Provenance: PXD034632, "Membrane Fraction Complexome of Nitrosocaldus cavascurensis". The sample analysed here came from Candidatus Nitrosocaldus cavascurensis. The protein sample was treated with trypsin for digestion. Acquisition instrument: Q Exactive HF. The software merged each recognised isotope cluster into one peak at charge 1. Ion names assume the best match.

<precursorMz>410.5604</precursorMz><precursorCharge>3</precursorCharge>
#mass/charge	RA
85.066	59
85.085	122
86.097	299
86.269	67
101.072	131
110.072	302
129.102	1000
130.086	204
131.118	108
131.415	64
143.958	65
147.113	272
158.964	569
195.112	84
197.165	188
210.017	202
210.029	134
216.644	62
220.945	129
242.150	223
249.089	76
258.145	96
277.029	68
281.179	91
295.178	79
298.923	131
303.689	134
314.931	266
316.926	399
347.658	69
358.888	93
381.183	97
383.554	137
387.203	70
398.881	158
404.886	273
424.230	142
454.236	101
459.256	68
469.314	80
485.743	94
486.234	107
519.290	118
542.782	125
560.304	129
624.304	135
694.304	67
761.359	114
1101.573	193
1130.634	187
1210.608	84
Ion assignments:
86.097 → immonium L/I
101.072 → immonium Q
110.072 → immonium H
129.102 → y1-H2O
130.086 → y1-NH3
147.113 → y1
258.145 → y2-NH3
295.178 → b5-NH3^2
303.689 → b5^2
381.183 → y6^2
404.886 → p-NH3^3
459.256 → y4-CH4SO
469.314 → b4
485.743 → y8-H2O^2
486.234 → y8-NH3^2
542.782 → y9-NH3^2
560.304 → y5-CH4SO
624.304 → y5
761.359 → y6
1101.573 → y9
Peptide: KLQVHTM(+15.99)TQK
Estimated probability: 90%
Mods: oxidation on M7
Molecular formula: C52H92N16O16S
Theoretical neutral mass: 1228.6598 Da
Mass error: -0.3 ppm
Cleavages seen: 4 of 9
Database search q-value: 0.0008
Taxon: Candidatus Nitrosocaldus
Residues the ladder does not order: L2-V4, T6-Q9